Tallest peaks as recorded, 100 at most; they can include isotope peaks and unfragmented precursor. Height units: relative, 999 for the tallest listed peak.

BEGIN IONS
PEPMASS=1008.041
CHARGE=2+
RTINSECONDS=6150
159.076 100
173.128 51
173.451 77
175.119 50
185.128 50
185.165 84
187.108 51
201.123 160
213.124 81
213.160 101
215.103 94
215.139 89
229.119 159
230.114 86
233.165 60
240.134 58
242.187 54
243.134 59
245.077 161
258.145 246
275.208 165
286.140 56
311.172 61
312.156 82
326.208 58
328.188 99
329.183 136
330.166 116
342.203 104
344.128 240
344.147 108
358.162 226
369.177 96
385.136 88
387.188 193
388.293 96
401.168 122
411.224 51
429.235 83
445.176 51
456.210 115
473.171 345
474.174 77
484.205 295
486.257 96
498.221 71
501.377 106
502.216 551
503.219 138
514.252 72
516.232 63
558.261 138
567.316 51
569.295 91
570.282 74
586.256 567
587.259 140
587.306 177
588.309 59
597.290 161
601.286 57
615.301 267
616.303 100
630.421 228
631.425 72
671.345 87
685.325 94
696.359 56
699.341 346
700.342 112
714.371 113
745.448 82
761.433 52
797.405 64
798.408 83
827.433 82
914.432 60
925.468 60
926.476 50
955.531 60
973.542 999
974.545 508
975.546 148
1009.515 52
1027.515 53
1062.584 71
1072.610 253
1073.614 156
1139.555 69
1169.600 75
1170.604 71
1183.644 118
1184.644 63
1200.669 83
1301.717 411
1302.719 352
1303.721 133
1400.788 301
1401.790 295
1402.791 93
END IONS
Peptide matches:
#1 TGVEDIVTQVPMDELIKK (prob. 99%)
Modified residues: none | Chemical formula: C88H151N21O30S | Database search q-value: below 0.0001 | Observed mass: 2014.067 Da | Stretches of unproven order: T1-G2, P11-M12
Peak assignments:
b2 159.08
int VT-CO 173.13
int IV-CO 185.17
int VT 201.12
int IV 213.16
int EL-CO 215.14
int VE 229.12
int TQ 230.11
b3-H2O 240.13
int IK 242.19
int EL 243.13
int ED 245.08
b3 258.15
y2 275.21
int GVE 286.14
int VTQ-H2O 311.17
int DIV 328.19
int VTQ 329.18
int PMD 344.13
int VED 344.15
int EDI 358.16
b4-H2O 369.18
b4 387.19
y3 388.29
int GVED 401.17
int DIVT 429.24
int PMDE 473.17
int PMDE isotope 474.17
b5-H2O 484.21
y4 501.38
b5 502.22
b5 isotope 503.22
int PMDEL 586.26
int PMDEL isotope 587.26
a6 587.31
a6 isotope 588.31
b6-H2O 597.29
b6 615.30
b6 isotope 616.30
y5 630.42
y5 isotope 631.43
b7-H2O 696.36
int PMDELI 699.34
int PMDELI isotope 700.34
b7 714.37
y6 745.45
b8-H2O 797.41
b9-H2O 925.47
b9-H2O isotope 926.48
y8-H2O 955.53
y8 973.54
y8 isotope 974.55
y8 2nd isotope 975.55
y9 1072.61
y9 isotope 1073.61
y10-NH3 1183.64
y10-NH3 isotope 1184.64
y10 1200.67
y11 1301.72
y11 isotope 1302.72
y11 2nd isotope 1303.72
y12 1400.79
y12 isotope 1401.79
y12 2nd isotope 1402.79

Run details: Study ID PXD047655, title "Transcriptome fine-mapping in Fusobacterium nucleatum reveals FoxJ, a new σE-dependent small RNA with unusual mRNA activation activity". The biological source of the sample is Fusobacterium nucleatum subsp. nucleatum ATCC 23726. Conditions of this sample: strain: ATCC 23726; material: cells; genome: NZ_CP028109.1. Digestion enzyme: trypsin. Instrument: Orbitrap Fusion; fragmentation: HCD.